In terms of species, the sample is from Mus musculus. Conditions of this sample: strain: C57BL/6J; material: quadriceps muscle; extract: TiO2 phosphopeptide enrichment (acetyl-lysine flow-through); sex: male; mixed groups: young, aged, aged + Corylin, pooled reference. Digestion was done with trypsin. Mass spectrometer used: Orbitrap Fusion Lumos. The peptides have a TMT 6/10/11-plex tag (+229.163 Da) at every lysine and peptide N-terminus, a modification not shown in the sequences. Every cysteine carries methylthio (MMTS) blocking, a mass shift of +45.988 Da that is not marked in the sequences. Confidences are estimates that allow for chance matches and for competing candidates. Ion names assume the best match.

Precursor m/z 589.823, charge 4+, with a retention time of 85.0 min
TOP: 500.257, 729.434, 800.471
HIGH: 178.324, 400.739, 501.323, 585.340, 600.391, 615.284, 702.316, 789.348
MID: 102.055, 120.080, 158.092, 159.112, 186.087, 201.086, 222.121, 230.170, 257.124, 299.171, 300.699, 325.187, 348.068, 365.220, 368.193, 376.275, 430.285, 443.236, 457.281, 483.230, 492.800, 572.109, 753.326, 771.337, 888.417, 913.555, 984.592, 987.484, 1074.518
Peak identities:
- y4, 443.236
- y4++, 222.121
- y5 +G, 500.257
- y6 +N[Deamidated], 615.284
- y7 +S, 702.316
- y8 +S, 789.348
- y9 +V, 888.417
- y10 +V, 987.484
- y11 +S, 1074.518
- b2 +LS, 430.285
- b3 +A, 501.323
- b4 +V, 600.391
- b5 +E, 729.434
- b6 +A, 800.471
- b7 +I, 913.555
- b8 +A, 984.592
- y1-NH3, 158.092
- y5-NH3, 483.230
- y8-H2O, 771.337
- internal AN, 186.087
- internal EA, 201.086
- internal ANA, 257.124
- internal IAN, 299.171
- Imm-E, 102.055
- cleaved tag, 230.170
Ranked matches:
1) LSAVEAIANAISVVSSN[Deamidated]GPGNR: 99%
Modifications: deamidation on N17
Chemical formula: C97[13C]4H171N28[15N]O35
Backbone bonds with an ion: 15 of 21
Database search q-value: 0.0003
Species: Mus musculus
Order not fixed by the main ion series: L1-S2, N9-I11, P19-R22